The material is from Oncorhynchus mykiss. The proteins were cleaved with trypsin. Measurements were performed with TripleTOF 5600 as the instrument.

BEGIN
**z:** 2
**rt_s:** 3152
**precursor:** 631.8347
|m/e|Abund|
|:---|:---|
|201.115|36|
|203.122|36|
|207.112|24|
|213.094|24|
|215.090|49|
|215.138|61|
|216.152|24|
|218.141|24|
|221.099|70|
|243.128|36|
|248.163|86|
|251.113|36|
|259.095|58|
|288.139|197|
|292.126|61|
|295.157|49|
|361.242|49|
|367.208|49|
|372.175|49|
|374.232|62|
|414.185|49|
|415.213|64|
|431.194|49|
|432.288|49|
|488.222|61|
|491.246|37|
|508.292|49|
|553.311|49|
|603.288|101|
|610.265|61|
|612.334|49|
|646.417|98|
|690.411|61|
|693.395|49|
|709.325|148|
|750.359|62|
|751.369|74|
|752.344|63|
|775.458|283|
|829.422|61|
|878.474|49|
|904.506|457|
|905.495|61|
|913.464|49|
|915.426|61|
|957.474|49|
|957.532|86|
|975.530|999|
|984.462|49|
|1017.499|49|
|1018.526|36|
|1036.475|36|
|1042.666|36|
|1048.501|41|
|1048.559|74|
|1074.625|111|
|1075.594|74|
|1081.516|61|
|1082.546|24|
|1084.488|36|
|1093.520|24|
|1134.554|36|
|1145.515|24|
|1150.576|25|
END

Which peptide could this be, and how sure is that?
GMVAEETLALTK
Confidence: 99%

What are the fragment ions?
y9: 975.530
y8: 904.506
y7: 775.458
b3: 288.139
y10: 1074.625
y6: 646.417
y2: 248.163
y9-18: 957.532
b5: 488.222
int(EE): 259.095
y3: 361.242
y4: 432.288

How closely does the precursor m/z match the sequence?
Theoretical m/z 631.8367; mass error -3.1 ppm.

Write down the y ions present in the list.
y2, y3, y4, y6, y7, y8, y9 and y10.

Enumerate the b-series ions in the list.
b3 and b5.